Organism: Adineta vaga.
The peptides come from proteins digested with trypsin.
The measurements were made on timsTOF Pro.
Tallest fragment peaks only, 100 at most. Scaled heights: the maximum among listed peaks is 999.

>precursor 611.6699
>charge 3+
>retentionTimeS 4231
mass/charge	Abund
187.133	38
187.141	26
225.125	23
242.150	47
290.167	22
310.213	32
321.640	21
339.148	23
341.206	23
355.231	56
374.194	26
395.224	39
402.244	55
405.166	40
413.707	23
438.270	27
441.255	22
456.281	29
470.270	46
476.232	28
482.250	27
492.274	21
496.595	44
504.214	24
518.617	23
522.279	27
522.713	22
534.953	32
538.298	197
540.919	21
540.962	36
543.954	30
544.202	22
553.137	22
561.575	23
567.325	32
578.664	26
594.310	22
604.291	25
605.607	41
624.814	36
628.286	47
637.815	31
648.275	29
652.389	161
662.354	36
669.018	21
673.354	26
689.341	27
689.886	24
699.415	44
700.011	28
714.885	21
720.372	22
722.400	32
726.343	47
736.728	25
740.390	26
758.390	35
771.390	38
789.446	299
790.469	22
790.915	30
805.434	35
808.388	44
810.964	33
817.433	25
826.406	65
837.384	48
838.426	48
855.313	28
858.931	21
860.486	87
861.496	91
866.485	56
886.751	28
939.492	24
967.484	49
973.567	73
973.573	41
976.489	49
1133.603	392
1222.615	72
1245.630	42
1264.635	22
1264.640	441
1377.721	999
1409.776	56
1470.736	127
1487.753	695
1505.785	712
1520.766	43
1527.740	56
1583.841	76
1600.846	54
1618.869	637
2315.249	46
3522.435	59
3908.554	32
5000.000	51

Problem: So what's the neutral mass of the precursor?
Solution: 1831.988 Da; that is (m/z − 1.00728) times 3.

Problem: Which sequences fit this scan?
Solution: TLIQLMC[Carbamidomethyl]LAHLHINR (prob. 99%)

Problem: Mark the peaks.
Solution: y3 (402.244), y5 (652.389), y6 (789.446), y6(2+) (395.224), y7 (860.486), y8 (973.567), y9 (1133.603), y10 (1264.640), y11 (1377.721), y12 (1505.785), y13 (1618.869), y14(2+) (866.485), b4 (456.281), y4-17 (522.279), b3-18 (310.213), b4-18 (438.270), a2 (187.141), internal IQ (242.150), internal LIQ (355.231), internal LMC[Carbamidomethyl] (405.166), y7+i (861.496)

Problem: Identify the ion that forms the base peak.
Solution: m/z 1377.721 is assigned as y11, that is, the last 11 residues (LMCLAHLHINR), charge 1+.